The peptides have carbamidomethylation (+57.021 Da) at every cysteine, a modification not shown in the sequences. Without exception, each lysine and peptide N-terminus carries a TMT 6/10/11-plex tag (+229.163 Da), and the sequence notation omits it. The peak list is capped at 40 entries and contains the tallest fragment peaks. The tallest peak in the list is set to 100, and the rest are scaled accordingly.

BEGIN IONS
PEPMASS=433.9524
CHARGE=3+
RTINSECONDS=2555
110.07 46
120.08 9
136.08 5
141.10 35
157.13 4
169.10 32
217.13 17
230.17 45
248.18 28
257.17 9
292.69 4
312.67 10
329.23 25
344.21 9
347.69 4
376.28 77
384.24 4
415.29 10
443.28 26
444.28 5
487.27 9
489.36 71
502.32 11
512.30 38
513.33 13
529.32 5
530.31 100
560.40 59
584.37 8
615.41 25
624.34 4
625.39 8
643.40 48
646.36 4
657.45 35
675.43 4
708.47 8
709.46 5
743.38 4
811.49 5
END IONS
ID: GGVSLPALK
Confidence: 0.99
Formula: C54[13C]8H108N12[15N]2O15
Calculated mass: 1298.8328 Da
Intensity explained: 75%
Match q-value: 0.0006
Protein match: Histone H1.5 (H1-5, D3ZBN0)
Taxon: Rattus norvegicus
Stretches of unproven order: G1-G2
Interpreted peaks: 141.10 = int PA-CO | 169.10 = int PA | 230.17 = tag ion | 329.23 = y4(2+) | 344.21 = b2 | 376.28 = y1 | 415.29 = a3 | 443.28 = b3 | 489.36 = y2 | 502.32 = a4 | 512.30 = b4-H2O | 530.31 = b4 | 560.40 = y3 | 615.41 = a5 | 625.39 = b5-H2O | 643.40 = b5 | 657.45 = y4 | 811.49 = b7

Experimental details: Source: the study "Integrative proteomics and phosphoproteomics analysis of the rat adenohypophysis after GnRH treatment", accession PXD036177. Material from Rattus norvegicus was analysed. Recorded for this sample: material: adenohypophysis; multiplexed conditions: negative control and GnRH (gonadorelin) treated. The peptides result from digestion with trypsin. Fragmentation: HCD; instrument: Q Exactive HF.